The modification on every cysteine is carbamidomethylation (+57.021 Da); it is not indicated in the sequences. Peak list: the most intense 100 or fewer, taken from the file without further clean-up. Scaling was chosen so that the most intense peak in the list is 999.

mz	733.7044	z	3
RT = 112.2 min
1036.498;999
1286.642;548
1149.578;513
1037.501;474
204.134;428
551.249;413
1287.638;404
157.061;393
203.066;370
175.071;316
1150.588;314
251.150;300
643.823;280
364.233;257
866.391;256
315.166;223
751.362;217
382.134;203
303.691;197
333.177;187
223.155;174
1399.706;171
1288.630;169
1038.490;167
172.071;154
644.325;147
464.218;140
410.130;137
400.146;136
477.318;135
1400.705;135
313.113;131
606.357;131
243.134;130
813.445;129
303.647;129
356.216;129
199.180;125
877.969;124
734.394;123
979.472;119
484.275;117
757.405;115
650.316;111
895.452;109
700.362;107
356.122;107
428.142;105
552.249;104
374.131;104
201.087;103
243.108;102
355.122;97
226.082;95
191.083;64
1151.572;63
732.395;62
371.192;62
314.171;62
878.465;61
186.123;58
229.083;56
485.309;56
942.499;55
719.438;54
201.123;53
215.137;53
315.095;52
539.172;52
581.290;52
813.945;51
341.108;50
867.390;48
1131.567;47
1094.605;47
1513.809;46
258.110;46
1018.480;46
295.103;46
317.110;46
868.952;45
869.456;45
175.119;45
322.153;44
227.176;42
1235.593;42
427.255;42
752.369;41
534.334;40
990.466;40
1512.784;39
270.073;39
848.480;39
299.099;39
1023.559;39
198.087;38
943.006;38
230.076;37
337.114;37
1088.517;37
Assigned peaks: y_2 = 204.13, y_3 = 333.18, y_4 = 464.22, y_5 = 551.25, y_6 = 650.32, y_7 = 751.36, y_8 = 866.39, y_9 = 979.47, y_10 = 1036.50, y_11 = 1149.58, y_12 = 1286.64, y_12++ = 643.82, y_13 = 1399.71, y_13++ = 700.36, y_14 = 1512.78, y_15++ = 813.45, y_16++ = 877.97, b_2 = 203.07, b_3 = 317.11, b_4 = 374.13, y_2-H2O = 186.12, y_3-H2O = 315.17, y_10-H2O = 1018.48, y_11-H2O = 1131.57, y_16-H2O++ = 868.95, b_3-H2O = 299.10, b_4-H2O = 356.12, b_5-NH3 = 428.14, b_9-H2O = 895.45, a_2 = 175.07, int. NG = 172.07, int. IL-CO = 199.18, int. AE = 201.09, int. TV = 201.12, int. EI-CO = 215.14, int. IH-CO = 223.16, int. IL = 227.18, int. DN = 230.08, int. NGA = 243.11, int. EI = 243.13, int. IH = 251.15, int. GAE = 258.11, int. AEI = 314.17, int. EIL = 356.22, int. LIH = 364.23, int. GAEI = 371.19, int. AEIL = 427.26, int. ILIH = 477.32, y_5 isotope = 552.25, y_12++ isotope = 644.33, y_7 isotope = 752.37, y_15++ isotope = 813.95, y_8 isotope = 867.39, y_16-H2O++ isotope = 869.46, y_16++ isotope = 878.47, y_10 isotope = 1037.50, y_11 isotope = 1150.59, y_12 isotope = 1287.64, y_12 2nd isotope = 1288.63, y_13 isotope = 1400.71
Proposed peptide: SDNGAEILIHIGIDTVSMEGK (99%)
PTMs: none; Chemical formula: C93H155N25O34S; Calculated monoisotopic mass: 2198.0889 Da; Precursor mass error: +1.1 ppm; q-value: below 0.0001; Order not fixed by the main ion series: S1-D2, G20-K21

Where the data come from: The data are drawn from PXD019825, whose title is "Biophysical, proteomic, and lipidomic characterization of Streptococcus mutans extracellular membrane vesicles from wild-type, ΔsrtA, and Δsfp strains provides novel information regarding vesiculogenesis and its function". The sample was taken from Streptococcus mutans serotype C. Sample details: material: cytoplasmic membrane; medium: Terleckyj defined medium; genotype: wild type. The proteins had been digested by trypsin. What were the spectra measured on? Q Exactive HF.